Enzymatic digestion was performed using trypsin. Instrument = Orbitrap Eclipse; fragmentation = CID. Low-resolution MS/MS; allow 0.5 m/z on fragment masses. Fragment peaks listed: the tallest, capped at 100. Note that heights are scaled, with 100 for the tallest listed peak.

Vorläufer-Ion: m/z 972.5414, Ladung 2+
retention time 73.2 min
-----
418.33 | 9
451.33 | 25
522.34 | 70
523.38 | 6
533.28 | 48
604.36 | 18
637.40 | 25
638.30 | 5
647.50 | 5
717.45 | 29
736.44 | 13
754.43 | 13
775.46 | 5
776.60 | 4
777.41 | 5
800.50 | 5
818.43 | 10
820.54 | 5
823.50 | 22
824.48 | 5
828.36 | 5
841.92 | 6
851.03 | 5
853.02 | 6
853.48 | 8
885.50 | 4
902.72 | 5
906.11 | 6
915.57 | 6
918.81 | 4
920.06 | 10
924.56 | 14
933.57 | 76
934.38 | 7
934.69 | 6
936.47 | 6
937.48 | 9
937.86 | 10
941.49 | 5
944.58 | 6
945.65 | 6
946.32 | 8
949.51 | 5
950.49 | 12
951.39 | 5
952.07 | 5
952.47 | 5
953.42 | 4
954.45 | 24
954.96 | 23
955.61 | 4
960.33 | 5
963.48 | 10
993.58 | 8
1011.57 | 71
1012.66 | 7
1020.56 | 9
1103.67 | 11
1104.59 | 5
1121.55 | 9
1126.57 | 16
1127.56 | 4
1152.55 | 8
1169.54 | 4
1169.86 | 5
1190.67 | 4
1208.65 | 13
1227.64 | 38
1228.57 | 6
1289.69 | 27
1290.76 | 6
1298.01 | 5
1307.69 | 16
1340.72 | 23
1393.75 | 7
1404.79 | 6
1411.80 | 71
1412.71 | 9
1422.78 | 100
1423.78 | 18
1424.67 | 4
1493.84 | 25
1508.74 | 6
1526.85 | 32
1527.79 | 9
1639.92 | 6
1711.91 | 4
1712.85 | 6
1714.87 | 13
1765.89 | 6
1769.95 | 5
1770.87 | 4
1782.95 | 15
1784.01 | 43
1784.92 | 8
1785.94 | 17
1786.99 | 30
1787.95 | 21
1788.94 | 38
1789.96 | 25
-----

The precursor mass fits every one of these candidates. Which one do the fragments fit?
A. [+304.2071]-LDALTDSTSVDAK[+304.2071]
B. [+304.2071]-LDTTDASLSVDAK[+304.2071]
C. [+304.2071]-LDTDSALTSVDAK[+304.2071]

A; [+304.2071]-LDALTDSTSVDAK[+304.2071].

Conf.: 99%
Assigned peaks:
  418.33 b1
  451.33 y1
  522.34 y2
  523.38 y2 M+1
  533.28 b2
  604.36 b3
  637.40 y3
  638.30 y3 M+1
  717.45 b4
  736.44 y4
  800.50 b5-H2O
  818.43 b5
  823.50 y5
  824.48 y5 M+1
  915.57 b6-H2O
  924.56 y6
  933.57 b6
  934.38 b6 M+1
  963.48 precursor-H2O++
  993.58 y7-H2O
  1011.57 y7
  1012.66 y7 M+1
  1020.56 b7
  1103.67 b8-H2O
  1104.59 b8-H2O M+1
  1121.55 b8
  1126.57 y8
  1127.56 y8 M+1
  1190.67 b9-H2O
  1208.65 b9
  1227.64 y9
  1228.57 y9 M+1
  1289.69 b10-H2O
  1290.76 b10-H2O M+1
  1307.69 b10
  1340.72 y10
  1393.75 y11-H2O
  1404.79 b11-H2O
  1411.80 y11
  1412.71 y11 M+1
  1422.78 b11
  1423.78 b11 M+1
  1493.84 b12
  1508.74 y12-H2O
  1526.85 y12
  1527.79 y12 M+1